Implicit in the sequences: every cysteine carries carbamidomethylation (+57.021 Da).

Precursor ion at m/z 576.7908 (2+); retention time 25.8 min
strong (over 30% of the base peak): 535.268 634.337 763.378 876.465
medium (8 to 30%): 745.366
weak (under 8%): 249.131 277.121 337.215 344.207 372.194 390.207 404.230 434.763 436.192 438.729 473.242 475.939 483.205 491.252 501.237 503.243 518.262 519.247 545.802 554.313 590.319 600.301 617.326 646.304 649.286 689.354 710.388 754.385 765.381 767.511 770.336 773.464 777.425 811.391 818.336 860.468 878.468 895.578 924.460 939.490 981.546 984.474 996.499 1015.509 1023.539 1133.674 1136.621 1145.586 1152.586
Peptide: EFIEVMQTR
Certainty: confident
Matched intensity: 81%; Bond coverage: 6 of 8; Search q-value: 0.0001; Precursor neutral mass: 1151.567 Da
Assignments: b(2) = 277.121, b(3)-H2O = 372.194, b(3) = 390.207, y(3) = 404.230, y(7)++ = 438.729, IEVM internal = 473.242, a(4) = 491.252, b(4)-H2O = 501.237, b(4) = 519.247, y(4) = 535.268, b(5)-H2O = 600.301, y(5) = 634.337, y(6)-H2O = 745.366, y(6) = 763.378, y(7) = 876.465, y(8) = 1023.539

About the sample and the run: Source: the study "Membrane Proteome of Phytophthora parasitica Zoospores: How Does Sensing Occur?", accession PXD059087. Derived from Phytophthora nicotianae. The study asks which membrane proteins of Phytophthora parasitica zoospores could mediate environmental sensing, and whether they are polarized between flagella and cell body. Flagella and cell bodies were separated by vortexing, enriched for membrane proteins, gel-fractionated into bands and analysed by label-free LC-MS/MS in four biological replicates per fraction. Proteolysis: trypsin. These spectra were measured on timsTOF Pro.